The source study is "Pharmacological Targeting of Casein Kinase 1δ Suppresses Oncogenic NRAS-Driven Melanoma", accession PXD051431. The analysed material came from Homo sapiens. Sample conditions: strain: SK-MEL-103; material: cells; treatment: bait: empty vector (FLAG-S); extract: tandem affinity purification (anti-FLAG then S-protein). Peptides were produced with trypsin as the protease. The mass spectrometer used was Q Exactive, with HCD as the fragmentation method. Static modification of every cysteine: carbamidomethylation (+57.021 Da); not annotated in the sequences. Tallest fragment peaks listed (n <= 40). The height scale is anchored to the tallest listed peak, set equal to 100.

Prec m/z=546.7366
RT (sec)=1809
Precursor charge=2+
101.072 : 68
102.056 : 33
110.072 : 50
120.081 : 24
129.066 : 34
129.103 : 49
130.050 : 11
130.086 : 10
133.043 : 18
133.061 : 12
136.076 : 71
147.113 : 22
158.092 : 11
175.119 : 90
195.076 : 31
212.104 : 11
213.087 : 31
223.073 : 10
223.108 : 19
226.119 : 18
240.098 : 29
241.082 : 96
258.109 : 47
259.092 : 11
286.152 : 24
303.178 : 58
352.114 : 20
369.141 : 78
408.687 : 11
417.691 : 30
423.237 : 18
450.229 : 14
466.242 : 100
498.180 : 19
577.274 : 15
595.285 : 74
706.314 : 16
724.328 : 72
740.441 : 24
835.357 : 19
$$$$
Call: (pyro)-QEQEEYQR
Confidence: firm, 99%
Other candidates: n/a
Mods: cyclisation to pyroglutamate on the N-terminus | Intensity explained: 73% | Backbone bonds with an ion: 6 of 7 | Taxon: Homo sapiens | Stretches of unproven order: Q1-E2
Peak identities:
101.072,Imm-Q
102.056,Imm-E
136.076,Imm-Y
158.092,y1-NH3
175.119,y1
213.087,a2
223.073,b2-H2O
240.098,int EQ-H2O
241.082,b2
258.109,int EQ
259.092,int EE
286.152,y2-NH3
303.178,y2
352.114,b3-NH3
369.141,b3
417.691,y6-H2O^2
466.242,y3
498.180,b4
577.274,y4-H2O
595.285,y4
706.314,y5-H2O
724.328,y5
835.357,y6-NH3